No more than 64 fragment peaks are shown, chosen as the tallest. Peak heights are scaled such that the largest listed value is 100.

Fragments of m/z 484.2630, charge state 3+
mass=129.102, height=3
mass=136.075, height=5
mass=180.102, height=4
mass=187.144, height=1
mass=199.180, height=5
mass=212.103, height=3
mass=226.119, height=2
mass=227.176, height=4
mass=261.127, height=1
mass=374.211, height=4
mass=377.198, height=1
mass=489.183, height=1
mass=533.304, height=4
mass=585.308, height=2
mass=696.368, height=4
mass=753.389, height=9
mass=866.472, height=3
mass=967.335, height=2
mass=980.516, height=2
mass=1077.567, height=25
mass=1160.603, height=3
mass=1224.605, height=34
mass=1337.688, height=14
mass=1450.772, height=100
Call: ILM[+15.9949]PNIGYGSNKK
Posterior probability: 0.99
Could also be: n/a
Calculated mass: 1449.7650 Da; Share of listed intensity explained: 96%; Backbone bonds with an ion: 8 of 12; Protein match: Large ribosomal subunit protein eL32 (RPL32, P62910); Protein positions: 53-65; Taxon: Homo sapiens; Measured neutral mass: 1449.767 Da
Fragment matches: 129.102 (y1-H2O+); 136.075 (immonium Y); 199.180 (a2+); 212.103 (int. PN); 227.176 (b2+); 261.127 (int. LM[+15.9949]); 374.211 (b3+); 377.198 (y7++); 533.304 (y5+); 585.308 (b5+); 696.368 (y6+); 753.389 (y7+); 866.472 (y8+); 980.516 (y9+); 1077.567 (y10+); 1160.603 (y11-CH4SO+); 1224.605 (y11+); 1337.688 (y12+); 1450.772 (parent+)

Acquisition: The sample originates from Homo sapiens. Sample conditions: run type: fraction series; strain: SK-N-MC expressing HLA-A*02:01; material: cells; health: Ewing sarcoma; treatment: untreated; extract: HLA class I peptides (bb7.2 immunoprecipitation); fraction: 10. Protease treatment was omitted before the peptides were measured. Spectrometer: Orbitrap Fusion.